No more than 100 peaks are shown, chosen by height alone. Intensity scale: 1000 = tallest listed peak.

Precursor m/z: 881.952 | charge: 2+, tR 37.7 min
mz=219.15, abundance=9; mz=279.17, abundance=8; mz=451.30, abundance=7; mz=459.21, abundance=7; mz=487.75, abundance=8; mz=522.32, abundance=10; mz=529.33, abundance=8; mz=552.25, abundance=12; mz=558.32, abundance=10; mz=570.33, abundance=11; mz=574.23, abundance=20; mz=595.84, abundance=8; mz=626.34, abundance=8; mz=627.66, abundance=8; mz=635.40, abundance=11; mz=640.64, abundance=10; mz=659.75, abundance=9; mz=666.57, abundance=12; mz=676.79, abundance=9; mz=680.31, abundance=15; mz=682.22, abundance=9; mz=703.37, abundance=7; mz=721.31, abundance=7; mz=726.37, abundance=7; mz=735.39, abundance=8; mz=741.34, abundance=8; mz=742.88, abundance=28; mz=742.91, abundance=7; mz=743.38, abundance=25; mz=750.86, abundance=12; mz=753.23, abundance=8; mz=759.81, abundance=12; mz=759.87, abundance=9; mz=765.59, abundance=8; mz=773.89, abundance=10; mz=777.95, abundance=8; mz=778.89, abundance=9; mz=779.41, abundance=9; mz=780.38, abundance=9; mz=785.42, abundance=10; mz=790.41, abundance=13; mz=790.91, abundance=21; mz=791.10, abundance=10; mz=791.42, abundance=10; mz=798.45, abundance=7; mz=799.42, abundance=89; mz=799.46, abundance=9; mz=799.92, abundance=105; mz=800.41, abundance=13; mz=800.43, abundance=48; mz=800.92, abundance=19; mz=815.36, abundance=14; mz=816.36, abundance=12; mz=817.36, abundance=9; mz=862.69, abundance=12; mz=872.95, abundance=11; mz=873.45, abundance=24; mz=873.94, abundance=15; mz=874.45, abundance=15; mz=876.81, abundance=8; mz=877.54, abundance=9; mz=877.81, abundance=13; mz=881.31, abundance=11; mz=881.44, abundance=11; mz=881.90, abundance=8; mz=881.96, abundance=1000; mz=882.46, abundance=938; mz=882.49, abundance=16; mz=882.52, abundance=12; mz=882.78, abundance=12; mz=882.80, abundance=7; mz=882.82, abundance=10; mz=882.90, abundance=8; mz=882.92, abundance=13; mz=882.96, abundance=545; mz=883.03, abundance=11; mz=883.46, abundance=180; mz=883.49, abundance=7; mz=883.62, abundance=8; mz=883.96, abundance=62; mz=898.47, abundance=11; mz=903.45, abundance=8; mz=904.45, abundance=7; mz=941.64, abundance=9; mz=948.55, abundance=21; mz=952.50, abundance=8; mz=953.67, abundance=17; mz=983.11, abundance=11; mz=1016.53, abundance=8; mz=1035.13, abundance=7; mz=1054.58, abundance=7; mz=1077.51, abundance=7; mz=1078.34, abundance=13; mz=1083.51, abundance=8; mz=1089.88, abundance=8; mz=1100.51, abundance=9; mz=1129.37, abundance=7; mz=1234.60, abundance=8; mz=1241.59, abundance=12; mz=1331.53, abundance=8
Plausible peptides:
* GGSQEDQIKNAIDKLF, 0.99
Modified residues: none; Formula: C76H123N21O27; Monoisotopic mass: 1761.8897 Da; Cleavages seen: 7 of 15; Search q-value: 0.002; Species: Homo sapiens; Precursor neutral mass: 1761.889 Da; Residues the ladder does not order: G1-E5, Q7-I8, K9-A11, D13-K14
Ion assignments: 279.17 (y(2)), 459.21 (b(5)), 522.32 (y(4)), 574.23 (b(6)), 635.40 (y(5)), 798.45 (b(8)-NH3), 799.42 (b(15)++), 815.36 (b(8)), 872.95 (precursor-H2O++), 948.55 (y(8)), 1241.59 (b(12))

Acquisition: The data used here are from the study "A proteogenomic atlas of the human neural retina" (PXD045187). Species of origin: Homo sapiens. Digestion was done with chymotrypsin. MS instrument: timsTOF Pro 2. Fragment m/z values are accurate only to about 0.5.